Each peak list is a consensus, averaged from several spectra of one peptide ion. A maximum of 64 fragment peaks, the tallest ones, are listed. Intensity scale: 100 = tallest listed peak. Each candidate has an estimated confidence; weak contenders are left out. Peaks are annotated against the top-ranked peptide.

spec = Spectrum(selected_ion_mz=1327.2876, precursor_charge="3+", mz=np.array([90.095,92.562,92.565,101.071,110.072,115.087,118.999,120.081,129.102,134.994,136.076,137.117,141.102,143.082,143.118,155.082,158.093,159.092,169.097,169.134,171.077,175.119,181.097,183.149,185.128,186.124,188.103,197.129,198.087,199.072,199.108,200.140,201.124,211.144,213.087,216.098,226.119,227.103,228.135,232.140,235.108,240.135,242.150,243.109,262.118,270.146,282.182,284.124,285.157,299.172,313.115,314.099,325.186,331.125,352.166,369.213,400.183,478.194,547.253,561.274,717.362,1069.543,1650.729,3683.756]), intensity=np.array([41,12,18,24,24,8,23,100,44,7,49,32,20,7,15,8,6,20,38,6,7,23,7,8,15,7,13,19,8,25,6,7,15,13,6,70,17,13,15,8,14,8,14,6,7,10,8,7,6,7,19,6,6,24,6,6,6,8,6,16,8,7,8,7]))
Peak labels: 101.07: Imm-Q; 120.08: Imm-F; 136.08: Imm-Y; 158.09: y1-17; 175.12: y1; 188.10: a2; 198.09: b2-18; 199.07: b2-17; 216.10: b2; 232.14: y2; 285.16: int GLN; 299.17: int AVQ; 313.12: b3-18; 314.10: b3-17; 331.13: b3; 352.17: int FFG; 400.18: int DGLN; 478.19: b4; 561.27: y5; 717.36: y7
Assignment: NTDFFGLVDGLNFAVQYQGKN[Deamidated]GNPSGEGFTSGVTNNGR
Conf.: low, 50%
Other possibilities: NTDFFGLVDGLN[Deamidated]FAVQYQGKNGNPSGEGFTSGVTNNGR, very low, 10%; another sequence or form, low, 40%

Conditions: The sample was sourced from Escherichia coli. Ion dissociation was performed by HCD.